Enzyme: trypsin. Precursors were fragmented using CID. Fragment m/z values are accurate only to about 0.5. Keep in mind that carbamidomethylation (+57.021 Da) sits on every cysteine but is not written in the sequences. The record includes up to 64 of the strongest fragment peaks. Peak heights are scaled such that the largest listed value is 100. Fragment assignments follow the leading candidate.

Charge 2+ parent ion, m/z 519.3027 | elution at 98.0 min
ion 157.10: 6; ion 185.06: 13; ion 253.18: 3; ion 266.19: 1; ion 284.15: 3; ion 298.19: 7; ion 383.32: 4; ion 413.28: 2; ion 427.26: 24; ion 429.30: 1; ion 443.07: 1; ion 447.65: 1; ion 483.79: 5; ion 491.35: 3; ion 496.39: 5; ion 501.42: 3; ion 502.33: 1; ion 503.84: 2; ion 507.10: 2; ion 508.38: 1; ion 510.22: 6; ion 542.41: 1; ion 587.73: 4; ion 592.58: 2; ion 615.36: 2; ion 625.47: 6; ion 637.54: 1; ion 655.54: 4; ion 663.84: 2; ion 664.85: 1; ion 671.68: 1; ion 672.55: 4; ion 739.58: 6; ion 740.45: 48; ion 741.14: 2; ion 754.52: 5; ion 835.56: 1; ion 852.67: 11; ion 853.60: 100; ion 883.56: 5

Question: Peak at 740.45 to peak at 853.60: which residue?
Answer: Delta = 113.15; match: leucine or isoleucine (L/I) (residue mass 113.08).

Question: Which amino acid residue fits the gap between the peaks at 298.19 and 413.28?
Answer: The gap is 115.09, which matches aspartate (D), residue mass 115.03.

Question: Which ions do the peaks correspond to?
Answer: 284.15 -> y_2 +EK[Label:13C(6)15N(2)], 383.32 -> y_3 +V, 496.39 -> y_4 +L, 625.47 -> y_5 +E, 740.45 -> y_6 +D, 853.60 -> y_7 +I, 427.26 -> y_7(2+), 483.79 -> y_8(2+) +L, 185.06 -> b_2 +AL, 298.19 -> b_3 +I, 413.28 -> b_4 +D, 655.54 -> b_6 +EL, 754.52 -> b_7 +V, 883.56 -> b_8 +E, 157.10 -> a_2

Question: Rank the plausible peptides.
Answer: ALIDELVEK[Label:13C(6)15N(2)], probability 99%